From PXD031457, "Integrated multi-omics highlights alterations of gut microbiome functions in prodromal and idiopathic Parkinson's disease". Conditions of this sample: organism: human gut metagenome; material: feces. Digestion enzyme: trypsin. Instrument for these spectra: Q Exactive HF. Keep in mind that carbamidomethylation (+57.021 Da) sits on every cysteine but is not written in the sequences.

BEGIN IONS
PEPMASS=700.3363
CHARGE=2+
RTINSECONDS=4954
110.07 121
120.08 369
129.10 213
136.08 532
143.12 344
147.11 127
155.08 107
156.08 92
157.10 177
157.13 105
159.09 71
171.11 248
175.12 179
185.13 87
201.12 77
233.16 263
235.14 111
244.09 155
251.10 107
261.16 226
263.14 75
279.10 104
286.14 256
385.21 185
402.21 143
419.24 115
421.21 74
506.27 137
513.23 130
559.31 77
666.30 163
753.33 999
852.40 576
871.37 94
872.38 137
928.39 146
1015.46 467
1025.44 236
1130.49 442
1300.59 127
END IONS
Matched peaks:
175.12  y1 +R
419.24  y3 +PF
506.27  y4 +S
666.30  y5 +C
753.33  y6 +S
852.40  y7 +V
1015.46  y8 +Y
1130.49  y9 +N[Deamidated]
1300.59  y11 +GL
157.10  b2 +VG
385.21  b4 +LN[Deamidated]
402.21  y3-NH3
129.10  a2
143.12  GL-CO internal
171.11  GL internal
235.14  YV-CO internal
251.10  N[Deamidated]Y-CO internal
263.14  YV internal
279.10  N[Deamidated]Y internal
286.14  GLN[Deamidated] internal
120.08  Imm-F
136.08  Imm-Y
ID: VGLN[Deamidated]YVSCSPFR 0.99
Mods: deamidation on N4
Chemical formula: C62H94N16O19S
Intensity explained: 72%
Bond coverage: 10 of 11
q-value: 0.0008
Observed mass: 1398.658 Da